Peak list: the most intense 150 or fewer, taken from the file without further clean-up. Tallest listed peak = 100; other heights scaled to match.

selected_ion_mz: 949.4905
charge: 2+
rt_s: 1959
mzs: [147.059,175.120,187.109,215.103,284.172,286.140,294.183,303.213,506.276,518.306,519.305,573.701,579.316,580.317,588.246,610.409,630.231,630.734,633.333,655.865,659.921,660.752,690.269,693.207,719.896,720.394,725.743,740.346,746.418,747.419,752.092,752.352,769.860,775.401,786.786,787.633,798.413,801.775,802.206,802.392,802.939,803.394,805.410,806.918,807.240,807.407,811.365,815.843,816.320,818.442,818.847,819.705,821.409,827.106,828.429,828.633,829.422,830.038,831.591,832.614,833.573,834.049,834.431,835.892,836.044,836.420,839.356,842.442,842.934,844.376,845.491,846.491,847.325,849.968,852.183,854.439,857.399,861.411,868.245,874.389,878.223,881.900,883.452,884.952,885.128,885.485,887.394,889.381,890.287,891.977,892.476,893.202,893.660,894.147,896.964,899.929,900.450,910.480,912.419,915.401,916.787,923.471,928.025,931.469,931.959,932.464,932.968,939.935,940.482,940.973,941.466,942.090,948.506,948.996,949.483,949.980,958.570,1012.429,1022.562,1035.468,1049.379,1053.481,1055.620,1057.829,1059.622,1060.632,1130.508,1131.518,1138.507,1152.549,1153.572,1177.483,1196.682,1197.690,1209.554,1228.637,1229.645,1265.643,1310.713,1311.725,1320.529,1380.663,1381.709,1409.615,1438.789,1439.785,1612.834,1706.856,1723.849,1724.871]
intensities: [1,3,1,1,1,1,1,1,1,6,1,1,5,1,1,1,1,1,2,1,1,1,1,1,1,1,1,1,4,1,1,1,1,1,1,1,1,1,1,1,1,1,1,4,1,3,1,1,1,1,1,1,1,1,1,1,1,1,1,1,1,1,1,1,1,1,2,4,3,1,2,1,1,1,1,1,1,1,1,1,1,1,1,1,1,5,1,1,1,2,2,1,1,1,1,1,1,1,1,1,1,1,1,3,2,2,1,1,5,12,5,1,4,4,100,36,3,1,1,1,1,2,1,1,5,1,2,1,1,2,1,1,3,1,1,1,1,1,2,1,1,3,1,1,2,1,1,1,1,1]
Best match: DVAC[+71.0371]GANHTLVLDSQKR
Match confidence: 0.90
Modifications: propionamide on C4
Monoisotopic mass: 1896.9476 Da
Precursor error: +9.9 ppm
Share of listed intensity explained: 68%
Cleavages seen: 14 of 16
Organism: Homo sapiens
Peak assignments: {"175.120": "y1", "303.213": "y2", "518.306": "y4", "633.333": "y5", "746.418": "y6", "845.491": "y7", "958.570": "y8", "1059.622": "y9", "1196.682": "y10", "1310.713": "y11", "655.865": "y11²⁺", "1438.789": "y13", "719.896": "y13²⁺", "1612.834": "y14", "806.918": "y14²⁺", "842.442": "y15²⁺", "891.977": "y16²⁺", "215.103": "b2", "286.140": "b3", "588.246": "b6", "839.356": "b8", "1053.481": "b10", "1152.549": "b11", "1265.643": "b12", "1380.663": "b13", "1723.849": "b16", "798.413": "y14-NH3²⁺", "883.452": "y16-NH3²⁺", "1035.468": "b10-H2O", "187.109": "a2", "940.482": "precursor-H2O²⁺", "940.973": "precursor-NH3²⁺", "949.483": "precursor²⁺", "519.305": "y4 M+1", "720.394": "y13²⁺ M+1", "747.419": "y6 M+1", "846.491": "y7 M+1", "892.476": "y16²⁺ M+1", "941.466": "precursor-NH3²⁺ M+1", "949.980": "precursor²⁺ M+1", "1060.632": "y9 M+1", "1197.690": "y10 M+1", "1311.725": "y11 M+1", "1439.785": "y13 M+1"}

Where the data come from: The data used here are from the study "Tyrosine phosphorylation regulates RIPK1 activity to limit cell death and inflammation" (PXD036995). The analysed material came from Homo sapiens. Sample details: strain: HEK293T; material: cells; genotype: overexpression of Flag-tagged human RIPK1; treatment: anti-Flag pull-down of Flag-RIPK1; extract: anti-Flag immunoprecipitate, in-gel tryptic digest. Proteins were digested with trypsin. MS2 spectra: HCD, acquired on Orbitrap Fusion.